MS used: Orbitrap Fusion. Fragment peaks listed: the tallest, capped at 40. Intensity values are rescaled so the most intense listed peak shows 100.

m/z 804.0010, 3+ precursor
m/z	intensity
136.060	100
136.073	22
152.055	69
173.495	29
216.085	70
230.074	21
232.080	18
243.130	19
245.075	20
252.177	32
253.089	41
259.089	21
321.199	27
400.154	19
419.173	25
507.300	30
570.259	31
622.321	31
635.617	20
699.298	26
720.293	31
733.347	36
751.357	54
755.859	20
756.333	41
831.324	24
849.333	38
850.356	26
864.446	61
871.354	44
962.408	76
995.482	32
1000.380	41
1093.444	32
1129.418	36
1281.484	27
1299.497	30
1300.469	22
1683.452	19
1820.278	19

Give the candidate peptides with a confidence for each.
DHFGLEGDEESTMLEDSVS(+79.97)PK(+8.01) [confident, 99%]

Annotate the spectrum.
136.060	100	n/a
136.073	22	n/a
152.055	69	n/a
173.495	29	n/a
216.085	70	n/a
230.074	21	n/a
232.080	18	n/a
243.130	19	int LE
245.075	20	int DE
252.177	32	y2
253.089	41	b2
259.089	21	int EE
321.199	27	y3-H3PO4
400.154	19	b3
419.173	25	y3
507.300	30	y5-H3PO4
570.259	31	b5
622.321	31	y6-H3PO4
635.617	20	n/a
699.298	26	b6
720.293	31	y6
733.347	36	n/a
751.357	54	y7-H3PO4
755.859	20	n/a
756.333	41	b7
831.324	24	y7-H2O
849.333	38	y7
850.356	26	n/a
864.446	61	y8-H3PO4
871.354	44	b8
962.408	76	y8
995.482	32	y9-H3PO4
1000.380	41	b9
1093.444	32	y9
1129.418	36	b10
1281.484	27	n/a
1299.497	30	b12-H2O
1300.469	22	n/a
1683.452	19	n/a
1820.278	19	n/a